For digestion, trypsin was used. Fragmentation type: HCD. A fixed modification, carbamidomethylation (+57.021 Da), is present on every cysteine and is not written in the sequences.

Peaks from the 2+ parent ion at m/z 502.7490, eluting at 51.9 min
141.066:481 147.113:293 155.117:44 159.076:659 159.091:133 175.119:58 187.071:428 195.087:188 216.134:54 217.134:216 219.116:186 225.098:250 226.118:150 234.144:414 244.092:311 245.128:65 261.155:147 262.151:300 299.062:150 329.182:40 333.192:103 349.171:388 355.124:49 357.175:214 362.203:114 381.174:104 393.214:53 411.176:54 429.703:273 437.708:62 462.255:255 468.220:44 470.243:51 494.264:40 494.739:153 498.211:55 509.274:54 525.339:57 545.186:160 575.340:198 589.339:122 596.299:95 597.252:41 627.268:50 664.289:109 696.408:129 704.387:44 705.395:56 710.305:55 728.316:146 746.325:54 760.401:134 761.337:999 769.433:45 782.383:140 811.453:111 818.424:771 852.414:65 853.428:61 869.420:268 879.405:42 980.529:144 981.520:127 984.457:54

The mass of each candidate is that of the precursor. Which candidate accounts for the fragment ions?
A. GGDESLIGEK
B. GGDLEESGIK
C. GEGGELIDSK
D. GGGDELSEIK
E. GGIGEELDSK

C fits best. Count of matched b and y ions: 1 for A, 1 for B, 9 for C, 1 for D and 4 for E.

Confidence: 0.99
Ions assigned: [(147.113, "y1"), (159.076, "a2"), (187.071, "b2"), (216.134, "y2-H2O"), (234.144, "y2"), (244.092, "b3"), (349.171, "y3"), (357.175, "int(GGEL)"), (462.255, "y4"), (575.340, "y5"), (704.387, "y6"), (818.424, "y8")]